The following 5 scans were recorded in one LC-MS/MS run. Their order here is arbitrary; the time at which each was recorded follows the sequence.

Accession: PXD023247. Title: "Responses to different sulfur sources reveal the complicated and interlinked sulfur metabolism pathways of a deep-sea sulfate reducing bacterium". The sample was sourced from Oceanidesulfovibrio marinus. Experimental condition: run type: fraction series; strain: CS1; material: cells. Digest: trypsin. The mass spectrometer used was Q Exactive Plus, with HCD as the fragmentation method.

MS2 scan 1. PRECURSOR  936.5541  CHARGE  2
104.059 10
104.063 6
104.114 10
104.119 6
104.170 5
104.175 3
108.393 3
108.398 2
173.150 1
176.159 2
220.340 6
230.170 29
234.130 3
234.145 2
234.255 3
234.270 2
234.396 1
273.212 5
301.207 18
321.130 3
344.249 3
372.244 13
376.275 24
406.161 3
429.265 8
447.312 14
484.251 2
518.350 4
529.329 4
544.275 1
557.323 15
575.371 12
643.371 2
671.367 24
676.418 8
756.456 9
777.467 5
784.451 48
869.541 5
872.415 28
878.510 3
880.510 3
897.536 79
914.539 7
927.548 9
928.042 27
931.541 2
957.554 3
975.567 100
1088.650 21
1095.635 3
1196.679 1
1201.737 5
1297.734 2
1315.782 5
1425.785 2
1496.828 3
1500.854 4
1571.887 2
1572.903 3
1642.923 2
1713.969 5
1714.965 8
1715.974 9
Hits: {"[+229.1629]-AAGQNIIPTTTGAAK[+229.1629]": "almost certain, 99%"}
Annotation: whole tag = 230.170, a1+ = 273.212, b1+ = 301.207, a2+ = 344.249, b2+ = 372.244, y1+ = 376.275, b3+ = 429.265, y2+ = 447.312, y3+ = 518.350, a4+ = 529.329, b4+ = 557.323, y4+ = 575.371, a5+ = 643.371, b5+ = 671.367, y5+ = 676.418, a6+ = 756.456, y6+ = 777.467, b6+ = 784.451, a7+ = 869.541, y7+ = 878.510, b7-NH3+ = 880.510, b7+ = 897.536, precursor-H2O++ = 927.548, precursor-NH3++ = 928.042, y8-H2O+ = 957.554, y8+ = 975.567, y9+ = 1088.650, b9+ = 1095.635, b10+ = 1196.679, y10+ = 1201.737, b11+ = 1297.734, y11+ = 1315.782, b13+ = 1425.785, b14+ = 1496.828, y13+ = 1500.854, y14+ = 1571.887, y14+ M+1 = 1572.903
Recorded at 31.0 min

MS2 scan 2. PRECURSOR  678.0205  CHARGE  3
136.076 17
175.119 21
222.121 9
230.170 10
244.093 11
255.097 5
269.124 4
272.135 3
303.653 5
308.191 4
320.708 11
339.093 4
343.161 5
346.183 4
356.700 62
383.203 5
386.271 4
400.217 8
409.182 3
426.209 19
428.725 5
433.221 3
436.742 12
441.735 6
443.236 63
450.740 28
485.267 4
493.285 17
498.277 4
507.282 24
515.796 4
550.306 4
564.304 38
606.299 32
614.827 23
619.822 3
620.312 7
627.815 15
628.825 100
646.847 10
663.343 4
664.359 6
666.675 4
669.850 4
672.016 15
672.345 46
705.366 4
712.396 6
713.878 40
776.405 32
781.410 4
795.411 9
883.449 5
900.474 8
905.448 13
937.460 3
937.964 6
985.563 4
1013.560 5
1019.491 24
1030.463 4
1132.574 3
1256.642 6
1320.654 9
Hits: {"[+229.1629]-RPNDSTINEVAYPGNR": "almost certain, 99%"}
Annotation: immonium Y = 136.076, y1+ = 175.119, y4++ = 222.121, whole tag = 230.170, internal NE = 244.093, internal PGN = 269.124, y2-NH3+ = 272.135, y5++ = 303.653, internal NEV = 343.161, y3+ = 346.183, b4++ = 356.700, b1+ = 386.271, b5++ = 400.217, y4-NH3+ = 426.209, b6-H2O++ = 441.735, y4+ = 443.236, b6++ = 450.740, b7-H2O++ = 498.277, b7++ = 507.282, b8++ = 564.304, y5+ = 606.299, b9-H2O++ = 619.822, b9-NH3++ = 620.312, b9++ = 628.825, b10-NH3++ = 669.850, precursor-H2O+++ = 672.016, precursor-NH3+++ = 672.345, b11-NH3++ = 705.366, b4+ = 712.396, b11++ = 713.878, y7+ = 776.405, b5-H2O+ = 781.410, b12++ = 795.411, b6-NH3+ = 883.449, b6+ = 900.474, y8+ = 905.448, a7+ = 985.563, b7+ = 1013.560, y9+ = 1019.491, y10+ = 1132.574, b9+ = 1256.642, y12+ = 1320.654
Recorded at 19.7 min

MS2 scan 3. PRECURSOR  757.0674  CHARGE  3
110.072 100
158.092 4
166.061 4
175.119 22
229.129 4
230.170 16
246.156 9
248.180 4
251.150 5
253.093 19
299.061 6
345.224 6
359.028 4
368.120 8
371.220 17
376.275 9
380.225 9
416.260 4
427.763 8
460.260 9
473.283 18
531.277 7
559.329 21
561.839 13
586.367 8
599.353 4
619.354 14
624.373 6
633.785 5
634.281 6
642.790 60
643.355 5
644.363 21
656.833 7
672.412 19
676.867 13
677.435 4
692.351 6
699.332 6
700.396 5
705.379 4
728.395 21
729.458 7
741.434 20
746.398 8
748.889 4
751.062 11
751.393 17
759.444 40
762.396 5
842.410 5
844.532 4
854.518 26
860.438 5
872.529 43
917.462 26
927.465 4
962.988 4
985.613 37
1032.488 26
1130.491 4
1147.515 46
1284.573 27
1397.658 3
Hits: {"[+229.1629]-TEVISLIHDDGNC[+57.0215]LGAVAR": "almost certain, 99%"}
Annotation: immonium H = 110.072, y1-NH3+ = 158.092, y1+ = 175.119, y2-NH3+ = 229.129, whole tag = 230.170, y2+ = 246.156, internal IH = 251.150, internal HD = 253.093, y3+ = 345.224, internal HDD = 368.120, y4+ = 416.260, b2+ = 460.260, y5+ = 473.283, b3+ = 559.329, b8++ = 561.839, y6+ = 586.367, b9++ = 619.354, y12-H2O++ = 633.785, y12-NH3++ = 634.281, y12++ = 642.790, b4+ = 672.412, b10++ = 676.867, y13++ = 699.332, b11++ = 705.379, b5-H2O+ = 741.434, y7+ = 746.398, precursor-H2O+++ = 751.062, precursor-NH3+++ = 751.393, b5+ = 759.444, b12++ = 762.396, b13++ = 842.410, a6+ = 844.532, b6-H2O+ = 854.518, y8+ = 860.438, b6+ = 872.529, y9+ = 917.462, b15++ = 927.465, b16++ = 962.988, b7+ = 985.613, y10+ = 1032.488, y11-NH3+ = 1130.491, y11+ = 1147.515, y12+ = 1284.573, y13+ = 1397.658
Recorded at 42.0 min

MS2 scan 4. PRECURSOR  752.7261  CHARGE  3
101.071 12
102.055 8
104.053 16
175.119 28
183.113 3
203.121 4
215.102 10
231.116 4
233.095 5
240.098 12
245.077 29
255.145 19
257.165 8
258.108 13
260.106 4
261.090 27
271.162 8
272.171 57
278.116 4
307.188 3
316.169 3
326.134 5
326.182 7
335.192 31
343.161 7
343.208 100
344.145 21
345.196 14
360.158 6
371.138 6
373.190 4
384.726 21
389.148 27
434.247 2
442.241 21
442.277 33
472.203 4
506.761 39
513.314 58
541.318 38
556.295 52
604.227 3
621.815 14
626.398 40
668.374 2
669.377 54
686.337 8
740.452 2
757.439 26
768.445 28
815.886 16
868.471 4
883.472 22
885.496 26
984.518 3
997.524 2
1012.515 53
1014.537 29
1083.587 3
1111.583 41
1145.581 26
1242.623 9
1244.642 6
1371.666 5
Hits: {"[+229.1629]-DPVQVDEVMEQMLAVAPR": "almost certain, 99%"}
Annotation: immonium Q = 101.071, immonium E = 102.055, immonium M = 104.053, y1+ = 175.119, internal VM-CO = 203.121, internal VD = 215.102, internal VM = 231.116, internal ME-CO = 233.095, internal EQ-H2O = 240.098, internal DE = 245.077, y2-NH3+ = 255.145, internal EQ = 258.108, internal QM = 260.106, internal ME = 261.090, y2+ = 272.171, internal MLA = 316.169, internal VDE-H2O = 326.134, y3-NH3+ = 326.182, internal QVD = 343.161, y3+ = 343.208, internal VDE = 344.145, b1+ = 345.196, internal EVM = 360.158, internal MEQ-H2O = 371.138, internal QML = 373.190, internal MEQ = 389.148, y4+ = 442.277, internal QVDE = 472.203, y5+ = 513.314, b3+ = 541.318, y6+ = 626.398, b4+ = 669.377, a5+ = 740.452, y7+ = 757.439, b5+ = 768.445, y8-NH3+ = 868.471, b6+ = 883.472, y8+ = 885.496, a7+ = 984.518, b7+ = 1012.515, y9+ = 1014.537, a8+ = 1083.587, b8+ = 1111.583, y10+ = 1145.581, b9+ = 1242.623, y11+ = 1244.642, b10+ = 1371.666
Recorded at 57.0 min

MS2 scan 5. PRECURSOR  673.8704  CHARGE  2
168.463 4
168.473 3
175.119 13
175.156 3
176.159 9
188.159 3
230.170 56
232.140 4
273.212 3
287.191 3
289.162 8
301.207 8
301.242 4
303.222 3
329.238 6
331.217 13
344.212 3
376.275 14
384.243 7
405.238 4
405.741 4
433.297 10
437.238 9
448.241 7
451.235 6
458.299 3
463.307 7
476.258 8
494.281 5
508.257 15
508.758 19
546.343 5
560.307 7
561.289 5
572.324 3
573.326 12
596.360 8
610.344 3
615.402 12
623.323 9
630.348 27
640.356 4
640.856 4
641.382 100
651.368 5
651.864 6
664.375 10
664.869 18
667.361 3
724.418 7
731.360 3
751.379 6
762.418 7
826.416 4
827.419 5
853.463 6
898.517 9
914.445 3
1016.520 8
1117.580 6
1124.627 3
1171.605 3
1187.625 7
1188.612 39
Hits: {"[+229.1629]-TYEQYGK[+229.1629]": "almost certain, 99%"}
Annotation: whole tag = 230.170, a1+ = 303.222, b1+ = 331.217, y1+ = 376.275, y2+ = 433.297, b2+ = 494.281, y3+ = 596.360, b3+ = 623.323, precursor-H2O++ = 664.869, y4+ = 724.418, b4+ = 751.379, y5+ = 853.463, b5+ = 914.445, y6+ = 1016.520
Recorded at 19.1 min